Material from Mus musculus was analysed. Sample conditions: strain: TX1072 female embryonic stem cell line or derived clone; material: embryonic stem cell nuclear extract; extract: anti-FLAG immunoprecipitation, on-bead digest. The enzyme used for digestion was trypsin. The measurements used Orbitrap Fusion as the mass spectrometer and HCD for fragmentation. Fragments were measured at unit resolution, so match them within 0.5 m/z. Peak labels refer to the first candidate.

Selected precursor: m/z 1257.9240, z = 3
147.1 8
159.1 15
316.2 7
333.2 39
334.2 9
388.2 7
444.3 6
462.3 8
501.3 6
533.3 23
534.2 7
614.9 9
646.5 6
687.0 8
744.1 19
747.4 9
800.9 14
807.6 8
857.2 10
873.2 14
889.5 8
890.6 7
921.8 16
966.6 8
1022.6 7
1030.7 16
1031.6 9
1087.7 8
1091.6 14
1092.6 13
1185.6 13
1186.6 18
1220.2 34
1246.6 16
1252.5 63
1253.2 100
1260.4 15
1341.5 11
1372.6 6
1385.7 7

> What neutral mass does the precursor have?
Neutral mass = 3 × (m/z − 1.00728) = 3770.750 Da.

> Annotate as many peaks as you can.
| m/z | ion |
|---|---|
| 147.1 | y1 |
| 333.2 | y2 |
| 462.3 | y3 |
| 533.3 | y4 |
| 646.5 | y5 |
| 747.4 | y6 |
| 889.5 | y8 |
| 1091.6 | y10 |
| 1372.6 | y13 |
| 687.0 | y13++ |
| 744.1 | y14++ |
| 921.8 | y17++ |
| 388.2 | b4 |
| 501.3 | b5 |
| 1185.6 | b11 |
| 1385.7 | b13 |
| 807.6 | b15++ |
| 873.2 | b16++ |
| 1030.7 | b19++ |
| 1341.5 | b25++ |
| 316.2 | y2-NH3 |
| 444.3 | y3-H2O |
| 614.9 | y11++ or y17+++ |
| 857.2 | y16++ or y24-H2O+++ |
| 159.1 | immonium W |
| 534.2 | y4 iso1 |

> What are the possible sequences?
DTGNIGQERVDTVNNMADELINSGHSDAATIAEWK, 0.99